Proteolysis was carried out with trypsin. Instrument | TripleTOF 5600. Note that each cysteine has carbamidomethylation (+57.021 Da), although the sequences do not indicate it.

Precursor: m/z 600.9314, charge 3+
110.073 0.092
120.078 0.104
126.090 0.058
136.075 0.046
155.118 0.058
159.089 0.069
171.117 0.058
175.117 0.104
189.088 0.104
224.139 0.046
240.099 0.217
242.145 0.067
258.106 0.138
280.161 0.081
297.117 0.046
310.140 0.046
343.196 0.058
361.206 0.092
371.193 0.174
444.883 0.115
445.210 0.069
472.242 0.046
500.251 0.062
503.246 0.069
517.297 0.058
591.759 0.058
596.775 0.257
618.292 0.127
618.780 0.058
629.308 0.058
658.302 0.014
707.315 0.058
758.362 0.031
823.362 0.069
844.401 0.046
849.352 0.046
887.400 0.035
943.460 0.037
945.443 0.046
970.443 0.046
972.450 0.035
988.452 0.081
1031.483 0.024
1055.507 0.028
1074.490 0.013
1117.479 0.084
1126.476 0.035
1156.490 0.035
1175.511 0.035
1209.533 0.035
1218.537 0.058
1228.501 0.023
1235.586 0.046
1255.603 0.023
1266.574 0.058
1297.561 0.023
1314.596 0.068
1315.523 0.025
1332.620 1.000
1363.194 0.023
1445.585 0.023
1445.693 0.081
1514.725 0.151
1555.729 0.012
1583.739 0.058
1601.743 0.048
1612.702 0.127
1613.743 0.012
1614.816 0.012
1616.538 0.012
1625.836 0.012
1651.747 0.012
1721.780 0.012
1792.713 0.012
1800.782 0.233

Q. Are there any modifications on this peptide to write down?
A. Yes, this peptide has phosphorylation on S3.

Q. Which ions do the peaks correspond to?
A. 175.12 is y1 | 517.30 is y3 | 503.25 is y7++ | 1235.59 is y9 | 618.29 is y9++ | 1332.62 is y10 | 1445.69 is y11 | 1612.70 is y12 | 189.09 is b2 | 629.31 is y4-NH3 | 758.36 is y5-NH3 | 887.40 is y6-NH3 | 988.45 is y7-NH3 | 1117.48 is y8-NH3 | 1218.54 is y9-NH3 | 1314.60 is y10-H2O | 658.30 is y10-NH3++ | 1514.73 is y12-H3PO4 | 1601.74 is y13-H3PO4 | 258.11 is b3-H3PO4 | 371.19 is b4-H3PO4 | 1800.78 is precursor

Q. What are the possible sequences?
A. TSS(+79.97)LPTETEEERWR
Estimated confidence: high
Other contenders: none close

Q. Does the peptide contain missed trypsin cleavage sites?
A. missed=1; after R12.

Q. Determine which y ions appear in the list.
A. y1, y3, y7, y9, y10, y11 and y12.

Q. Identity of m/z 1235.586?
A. The peak at m/z 1235.586 is the ion y9, which here means the last 9 residues (TETEEERWR), charge 1+.